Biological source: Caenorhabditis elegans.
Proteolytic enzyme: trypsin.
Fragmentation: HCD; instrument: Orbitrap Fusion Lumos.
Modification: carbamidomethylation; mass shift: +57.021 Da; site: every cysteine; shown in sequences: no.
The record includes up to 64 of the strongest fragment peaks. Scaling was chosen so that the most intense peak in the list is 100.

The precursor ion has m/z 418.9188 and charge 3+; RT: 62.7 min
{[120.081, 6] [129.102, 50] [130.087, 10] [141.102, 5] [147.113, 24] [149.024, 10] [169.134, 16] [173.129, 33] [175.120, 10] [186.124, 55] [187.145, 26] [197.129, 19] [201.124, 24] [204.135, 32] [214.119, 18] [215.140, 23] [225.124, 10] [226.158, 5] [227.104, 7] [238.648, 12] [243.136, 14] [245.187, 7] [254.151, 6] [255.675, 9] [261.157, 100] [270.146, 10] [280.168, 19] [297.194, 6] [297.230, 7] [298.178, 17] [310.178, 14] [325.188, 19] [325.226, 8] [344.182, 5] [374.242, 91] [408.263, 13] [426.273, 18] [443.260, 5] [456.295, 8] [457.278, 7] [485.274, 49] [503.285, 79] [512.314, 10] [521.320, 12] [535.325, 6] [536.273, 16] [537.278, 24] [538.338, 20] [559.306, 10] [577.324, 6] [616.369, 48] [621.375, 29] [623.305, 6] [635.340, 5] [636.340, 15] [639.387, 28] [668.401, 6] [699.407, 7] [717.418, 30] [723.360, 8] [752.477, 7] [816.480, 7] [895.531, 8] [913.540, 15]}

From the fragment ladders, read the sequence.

For the precursor at m/z 418.9188 in charge state 3+, the neutral mass is 1253.735 Da.

Take water plus a proton (19.018) as the start and read the y series from the C-terminus:
y1 147.113: +128.095 = K
y2 204.135: +57.022 = G
y3 261.157: +57.022 = G
y4 374.242: +113.085 = L/I
y5 503.285: +129.043 = E
y6 616.369: +113.084 = L/I
y7 717.418: +101.049 = T
y8 816.480: +99.062 = V
y9 913.540: +97.060 = P
Whole peptide (MH+) minus the last y ion: 341.20 = a gap (residues unknown)

b-ion ladder, read starting at the N-terminus, from a single proton (1.007):
b2 214.119: +213.112 = a gap, perhaps G + R, or N + V
b? 538.338: +324.219 = a gap (residues unknown)
b? 639.387: +101.049 = T
b? 752.477: +113.090 = L/I

b 214.119 plus y 913.540 differs from the neutral mass plus two protons by 128.09 = K

What the steps support is <gap 213.112>KPVTLELGGK; they leave the rest open. Mass does not tell L from I, so L stands for either.

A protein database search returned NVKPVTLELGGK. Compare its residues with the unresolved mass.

Gap 213.112 -> NV (213.111)
Whole peptide: calculated 1253.734 Da, measured 1253.735.

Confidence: 0.99
Peak labels: 129.10 [y1-18]; 130.09 [y1-17]; 147.11 [y1]; 169.13 [int PV-28]; 173.13 [int VT-28]; 186.12 [a2]; 187.15 [int TL-28]; 197.13 [int PV]; 201.12 [int VT]; 204.14 [y2]; 214.12 [b2]; 215.14 [int TL]; 225.12 [int LE-18]; 226.16 [int KP]; 243.14 [int LE]; 261.16 [y3]; 280.17 [int PVT-18]; 298.18 [int PVT]; 325.19 [b3-17]; 325.23 [int VKP]; 344.18 [int TLE]; 374.24 [y4]; 426.27 [int KPVT]; 457.28 [y9^2]; 485.27 [y5-18]; 503.29 [y5]; 512.31 [y10-18^2]; 521.32 [y10^2]; 538.34 [b5]; 616.37 [y6]; 621.38 [b6-18]; 639.39 [b6]; 699.41 [y7-18]; 717.42 [y7]; 752.48 [b7]; 816.48 [y8]; 895.53 [y9-18]; 913.54 [y9]